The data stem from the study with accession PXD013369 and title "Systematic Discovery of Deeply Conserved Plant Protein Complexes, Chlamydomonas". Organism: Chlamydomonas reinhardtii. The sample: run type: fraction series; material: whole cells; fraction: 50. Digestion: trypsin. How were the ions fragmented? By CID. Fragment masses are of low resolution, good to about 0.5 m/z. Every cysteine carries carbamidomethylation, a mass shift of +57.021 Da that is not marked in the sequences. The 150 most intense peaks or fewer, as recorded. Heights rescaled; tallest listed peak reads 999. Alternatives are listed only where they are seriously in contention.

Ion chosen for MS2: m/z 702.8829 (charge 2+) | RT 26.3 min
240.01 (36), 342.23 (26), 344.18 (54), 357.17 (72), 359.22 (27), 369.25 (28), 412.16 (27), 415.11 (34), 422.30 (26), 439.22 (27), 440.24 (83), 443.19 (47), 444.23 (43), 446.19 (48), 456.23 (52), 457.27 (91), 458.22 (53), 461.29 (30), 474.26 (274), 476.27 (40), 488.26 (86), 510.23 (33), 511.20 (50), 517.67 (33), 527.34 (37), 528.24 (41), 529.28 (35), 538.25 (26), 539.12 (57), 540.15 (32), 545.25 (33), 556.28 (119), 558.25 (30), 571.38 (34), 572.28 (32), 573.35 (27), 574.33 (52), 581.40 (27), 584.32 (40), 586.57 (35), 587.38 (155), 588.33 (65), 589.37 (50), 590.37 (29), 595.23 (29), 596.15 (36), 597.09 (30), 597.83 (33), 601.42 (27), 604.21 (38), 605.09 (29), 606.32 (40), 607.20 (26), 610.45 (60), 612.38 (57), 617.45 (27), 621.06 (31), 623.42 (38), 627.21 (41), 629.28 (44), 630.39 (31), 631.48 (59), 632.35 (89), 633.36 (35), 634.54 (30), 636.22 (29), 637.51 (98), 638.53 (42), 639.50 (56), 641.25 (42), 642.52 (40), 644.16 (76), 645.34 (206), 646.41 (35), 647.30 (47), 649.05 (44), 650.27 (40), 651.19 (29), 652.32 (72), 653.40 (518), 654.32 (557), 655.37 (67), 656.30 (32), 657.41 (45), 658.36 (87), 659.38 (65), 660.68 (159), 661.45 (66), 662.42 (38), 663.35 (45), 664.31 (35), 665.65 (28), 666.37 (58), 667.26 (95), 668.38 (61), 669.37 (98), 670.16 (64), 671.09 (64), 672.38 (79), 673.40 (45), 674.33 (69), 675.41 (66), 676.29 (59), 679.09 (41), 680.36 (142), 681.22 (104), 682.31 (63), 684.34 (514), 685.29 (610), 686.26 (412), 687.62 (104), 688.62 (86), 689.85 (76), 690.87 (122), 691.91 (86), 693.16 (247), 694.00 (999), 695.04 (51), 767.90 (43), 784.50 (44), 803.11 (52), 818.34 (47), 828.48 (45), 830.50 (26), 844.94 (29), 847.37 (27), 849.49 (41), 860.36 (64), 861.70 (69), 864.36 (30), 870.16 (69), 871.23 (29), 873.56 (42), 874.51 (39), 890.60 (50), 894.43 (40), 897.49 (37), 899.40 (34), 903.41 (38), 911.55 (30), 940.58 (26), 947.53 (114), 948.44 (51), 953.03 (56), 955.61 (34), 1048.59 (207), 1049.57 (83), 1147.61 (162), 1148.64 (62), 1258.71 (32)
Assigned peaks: 440.24 b4-H2O+, 474.26 y9++, 476.27 y4+, 527.34 b5-H2O+, 528.24 b5-NH3+, 545.25 b5+, 584.32 b6-H2O+, 694.00 p-H2O++, 947.53 y9+, 948.44 y9+ M+1, 1048.59 y10+, 1049.57 y10+ M+1, 1147.61 y11+, 1148.64 y11+ M+1
Peptide call: EKVTSGDVITIDK (very strong)
Elemental formula: C60H105N15O23; Calculated monoisotopic mass: 1403.7508 Da; Explained intensity: 19%; Bonds covered: 5 of 12; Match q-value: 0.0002; Protein's organism: Chlamydomonas reinhardtii